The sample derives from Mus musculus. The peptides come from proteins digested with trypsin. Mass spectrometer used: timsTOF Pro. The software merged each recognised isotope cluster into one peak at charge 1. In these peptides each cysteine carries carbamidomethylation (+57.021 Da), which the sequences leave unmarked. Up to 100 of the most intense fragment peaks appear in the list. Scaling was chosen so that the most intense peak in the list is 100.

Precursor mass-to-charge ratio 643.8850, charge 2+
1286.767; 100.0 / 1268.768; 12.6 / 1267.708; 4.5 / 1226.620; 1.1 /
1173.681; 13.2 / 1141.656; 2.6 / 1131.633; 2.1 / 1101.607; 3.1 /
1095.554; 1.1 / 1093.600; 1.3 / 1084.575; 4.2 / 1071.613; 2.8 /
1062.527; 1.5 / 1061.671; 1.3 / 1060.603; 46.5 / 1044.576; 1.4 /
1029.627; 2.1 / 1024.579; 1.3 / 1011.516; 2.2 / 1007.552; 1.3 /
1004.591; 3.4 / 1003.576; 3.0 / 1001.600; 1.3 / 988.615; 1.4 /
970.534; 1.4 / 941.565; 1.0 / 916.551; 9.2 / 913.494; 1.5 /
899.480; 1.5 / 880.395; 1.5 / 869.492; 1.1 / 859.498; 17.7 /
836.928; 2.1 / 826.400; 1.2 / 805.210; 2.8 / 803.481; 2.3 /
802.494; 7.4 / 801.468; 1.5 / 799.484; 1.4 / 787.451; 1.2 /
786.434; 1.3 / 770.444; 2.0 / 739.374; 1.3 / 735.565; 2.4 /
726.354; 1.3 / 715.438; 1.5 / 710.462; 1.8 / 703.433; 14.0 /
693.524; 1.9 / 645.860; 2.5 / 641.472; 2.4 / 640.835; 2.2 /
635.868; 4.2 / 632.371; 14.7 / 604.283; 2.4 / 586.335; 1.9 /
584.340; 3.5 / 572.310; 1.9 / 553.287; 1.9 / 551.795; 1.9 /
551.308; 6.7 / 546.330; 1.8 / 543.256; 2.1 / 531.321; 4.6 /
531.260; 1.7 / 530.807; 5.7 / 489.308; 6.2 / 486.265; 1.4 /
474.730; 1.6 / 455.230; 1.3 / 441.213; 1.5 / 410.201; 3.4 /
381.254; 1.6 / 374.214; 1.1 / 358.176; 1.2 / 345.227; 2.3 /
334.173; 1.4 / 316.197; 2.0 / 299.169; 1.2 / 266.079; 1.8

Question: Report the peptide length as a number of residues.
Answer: The peptide is 11 residues long.

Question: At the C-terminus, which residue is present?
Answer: Lysine, symbol K.

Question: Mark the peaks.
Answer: parent (1286.767); y9 (1060.603); y5 (703.433); y10 (1173.681); y7 (916.551); y6 (802.494); y4 (489.308); y9++ (530.807); b6 (584.340); y8 (1003.576)

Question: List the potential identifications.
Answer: IIGSNVK(+86.04)TLQK (prob. 85%); alternatively another sequence or form (prob. 15%)

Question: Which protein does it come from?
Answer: Glycerol-3-phosphate dehydrogenase 1-like protein (Gpd1l, Q3ULJ0), residues 23 to 33.

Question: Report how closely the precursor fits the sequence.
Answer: theoretical_mz=643.8876; error=-4.0 ppm.

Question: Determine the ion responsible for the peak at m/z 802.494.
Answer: m/z 802.494 is due to y6, that is, the last 6 residues (VKTLQK), charge 1+.

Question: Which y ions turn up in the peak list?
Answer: y4, y5, y6, y7, y8, y9 and y10.